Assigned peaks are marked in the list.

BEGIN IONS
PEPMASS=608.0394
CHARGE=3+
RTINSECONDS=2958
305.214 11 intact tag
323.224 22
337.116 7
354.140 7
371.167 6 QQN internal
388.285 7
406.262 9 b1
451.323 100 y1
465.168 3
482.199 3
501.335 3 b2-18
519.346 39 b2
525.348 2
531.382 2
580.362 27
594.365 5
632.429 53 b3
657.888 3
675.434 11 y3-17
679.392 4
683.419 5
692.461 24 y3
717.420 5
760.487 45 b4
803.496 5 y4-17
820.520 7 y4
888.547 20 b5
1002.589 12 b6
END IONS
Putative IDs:
1. [TMTpro]-TLLQQNQQLK[TMTpro] | almost certain
Formula: C68[13C]14H142N18[15N]4O23; Mass error: -0.3 ppm; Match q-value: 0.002; Measured neutral mass: 1821.096 Da

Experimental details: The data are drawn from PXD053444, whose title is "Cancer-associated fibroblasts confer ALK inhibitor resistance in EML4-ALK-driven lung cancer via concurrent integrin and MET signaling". Organism(s): Homo sapiens. The sample: run type: fraction series; extract: whole proteome (no phospho-enrichment); tmt channels: vehicle (DMSO) or ALK inhibitor (AL1), monoculture or coculture with fibroblasts, 4 replicates each; fraction: 21. The digestion used trypsin. Instrument: Q Exactive.